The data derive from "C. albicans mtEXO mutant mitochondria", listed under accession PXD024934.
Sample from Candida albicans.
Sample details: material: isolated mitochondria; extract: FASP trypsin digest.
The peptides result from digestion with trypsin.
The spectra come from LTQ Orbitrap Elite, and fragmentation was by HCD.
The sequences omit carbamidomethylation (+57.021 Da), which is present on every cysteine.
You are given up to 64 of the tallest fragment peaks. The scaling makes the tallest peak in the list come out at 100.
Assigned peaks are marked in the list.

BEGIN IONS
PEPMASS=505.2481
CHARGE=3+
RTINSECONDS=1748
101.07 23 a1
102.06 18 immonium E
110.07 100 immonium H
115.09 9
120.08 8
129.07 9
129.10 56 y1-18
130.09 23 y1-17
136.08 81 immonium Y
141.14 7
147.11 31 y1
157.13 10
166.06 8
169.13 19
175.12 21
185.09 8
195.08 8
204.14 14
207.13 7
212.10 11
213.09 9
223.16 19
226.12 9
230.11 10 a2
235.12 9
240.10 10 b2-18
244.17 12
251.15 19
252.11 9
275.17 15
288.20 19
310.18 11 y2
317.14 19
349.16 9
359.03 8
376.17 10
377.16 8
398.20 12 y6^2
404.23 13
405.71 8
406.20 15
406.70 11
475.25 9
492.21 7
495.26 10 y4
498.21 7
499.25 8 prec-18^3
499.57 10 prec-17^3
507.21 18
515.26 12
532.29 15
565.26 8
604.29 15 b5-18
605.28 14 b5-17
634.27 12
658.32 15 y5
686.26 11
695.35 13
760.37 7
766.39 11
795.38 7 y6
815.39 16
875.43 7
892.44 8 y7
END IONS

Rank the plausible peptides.
QELHNPHYGQYK (99%)

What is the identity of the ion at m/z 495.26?
m/z 495.26 represents y4, namely the last 4 residues (GQYK), charge 1+.